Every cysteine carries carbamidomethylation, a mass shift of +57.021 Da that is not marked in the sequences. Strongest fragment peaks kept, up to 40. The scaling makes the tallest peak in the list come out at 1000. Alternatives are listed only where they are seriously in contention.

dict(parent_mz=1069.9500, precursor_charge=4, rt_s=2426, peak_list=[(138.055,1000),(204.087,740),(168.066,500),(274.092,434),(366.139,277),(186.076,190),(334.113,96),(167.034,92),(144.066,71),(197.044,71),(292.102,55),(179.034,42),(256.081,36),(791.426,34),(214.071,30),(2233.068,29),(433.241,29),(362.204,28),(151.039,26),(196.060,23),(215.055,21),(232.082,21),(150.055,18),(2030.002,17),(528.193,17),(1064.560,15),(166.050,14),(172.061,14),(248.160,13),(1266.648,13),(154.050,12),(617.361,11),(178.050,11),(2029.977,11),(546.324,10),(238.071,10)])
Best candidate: VKDFN(+2245.80)CTTSSVSSALANTK at M+1
Assignment confidence: 90%
Elemental formula: C170H279N31O93S; Calculated monoisotopic mass: 4274.7776 Da; Bonds covered: 8 of 18; Protein match: Histidine-rich glycoprotein (hrg, A0A915VF08); Protein's organism: Equus caballus; Precursor neutral mass: 4275.771 Da (M+1 peak)
Fragment annotation: ox HexNAc fragment 138.06, ox HexNAc 204.09, ox HexNAc-2H2O 168.07, ox NeuAc-H2O 274.09, ox HexHexNAc 366.14, ox HexNAc-H2O 186.08, ox HexNAc fragment 144.07, ox NeuAc 292.10, y(8) 791.43, Y1 2233.07, y(4) 433.24, y(3) 362.20, ox Hex2HexNAc 528.19, y(11) 1064.56, y(2) 248.16, y(13) 1266.65, y(6) 617.36, Y0 2029.98, y(5) 546.32

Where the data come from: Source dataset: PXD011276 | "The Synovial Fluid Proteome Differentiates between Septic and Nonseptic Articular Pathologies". The sample was obtained from Equus caballus. The sample: material: synovial fluid; health: healthy; collection: post mortem, abattoir; extract: ProteoMiner low-abundance protein enrichment, on-bead tryptic digest. The proteins had been digested by trypsin. Instrument used: Q Exactive.